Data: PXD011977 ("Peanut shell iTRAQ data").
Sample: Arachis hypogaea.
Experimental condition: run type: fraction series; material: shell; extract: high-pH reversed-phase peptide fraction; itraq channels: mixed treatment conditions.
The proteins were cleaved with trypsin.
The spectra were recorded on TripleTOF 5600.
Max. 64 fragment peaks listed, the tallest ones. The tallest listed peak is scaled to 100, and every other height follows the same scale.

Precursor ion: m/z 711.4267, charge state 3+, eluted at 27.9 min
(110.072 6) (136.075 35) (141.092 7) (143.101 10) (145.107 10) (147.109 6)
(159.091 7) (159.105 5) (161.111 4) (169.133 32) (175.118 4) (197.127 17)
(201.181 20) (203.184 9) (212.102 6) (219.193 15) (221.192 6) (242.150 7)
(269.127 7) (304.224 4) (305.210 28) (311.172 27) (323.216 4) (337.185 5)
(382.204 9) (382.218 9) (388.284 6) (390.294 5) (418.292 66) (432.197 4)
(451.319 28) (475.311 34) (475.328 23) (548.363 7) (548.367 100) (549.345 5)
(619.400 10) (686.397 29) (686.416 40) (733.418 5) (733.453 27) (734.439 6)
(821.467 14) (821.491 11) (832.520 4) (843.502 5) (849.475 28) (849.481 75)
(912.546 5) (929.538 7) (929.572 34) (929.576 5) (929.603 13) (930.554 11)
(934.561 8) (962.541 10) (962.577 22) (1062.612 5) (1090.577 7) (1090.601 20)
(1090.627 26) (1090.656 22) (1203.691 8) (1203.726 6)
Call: [iTRAQ8plex]-LGPNYLQIPVNAPK[iTRAQ8plex]
Probability: 0.80
Alternative assignments: [iTRAQ8plex]-LGPNYLQLPVNAPK[iTRAQ8plex] (prob. 0.15)
Matched peaks (first sequence):
136.075,imm Y
169.133,internal PV-CO
197.127,internal PV
212.102,internal PN
242.150,internal LQ
269.127,internal GPN
305.210,whole tag
311.172,internal PVN
390.294,a1
418.292,b1
451.319,y1
475.311,b2
548.367,y2
619.400,y3
686.416,b4
733.453,y4
832.520,y5
849.475,b5
849.481,y13-NH3++
912.546,y6-NH3
929.572,y6
934.561,a6
962.577,b6
1090.627,b7
1203.691,b8